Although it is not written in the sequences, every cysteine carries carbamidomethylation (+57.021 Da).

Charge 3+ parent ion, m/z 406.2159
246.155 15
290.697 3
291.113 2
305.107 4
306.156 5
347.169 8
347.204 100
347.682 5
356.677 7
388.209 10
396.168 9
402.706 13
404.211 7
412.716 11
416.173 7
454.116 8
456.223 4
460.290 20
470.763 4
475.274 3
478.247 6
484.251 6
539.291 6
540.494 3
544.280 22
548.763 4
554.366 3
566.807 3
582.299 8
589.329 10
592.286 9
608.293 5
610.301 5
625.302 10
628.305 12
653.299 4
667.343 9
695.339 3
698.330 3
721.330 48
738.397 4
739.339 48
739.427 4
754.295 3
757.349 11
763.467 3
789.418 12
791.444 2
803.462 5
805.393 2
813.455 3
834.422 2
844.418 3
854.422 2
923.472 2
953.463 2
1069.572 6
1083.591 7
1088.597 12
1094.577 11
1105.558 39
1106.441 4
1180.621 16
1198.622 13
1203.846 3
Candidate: EFHK[+86.0368]EITAR (prob. 90%)
PTMs: hydroxyisobutyrylation on K4
Molecular formula: C54H85N15O17
Theoretical neutral mass: 1215.6248 Da
Error: +0.9 ppm
Share of listed intensity explained: 38%
Source protein: Phosphatidylglycerophosphatase and protein-tyrosine phosphatase 1 (Ptpmt1, Q66GT5)
Protein's organism: Mus musculus
Residues the ladder does not order: E1-F2, A8-R9
Peak identities:
| m/z | ion |
|---|---|
| 347.204 | y3 |
| 739.339 | b5-H2O |
| 460.290 | y4 |
| 246.155 | y2 |
| 628.305 | b4 |
| 757.349 | b5 |
| 589.329 | y5 |
| 396.168 | b3-H2O |
| 1069.572 | y8-H2O |
| 610.301 | b4-H2O |
| 803.462 | y6 |
| 470.763 | y7++ |
| 953.463 | b7-H2O |

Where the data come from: Taxon: Mus musculus. Conditions of this sample: material: kidney. Peptides were generated by digestion with trypsin. Measured on timsTOF Pro. These are deconvoluted peaks, so an ion of higher charge, the precursor included, can appear at its 1+ m/z.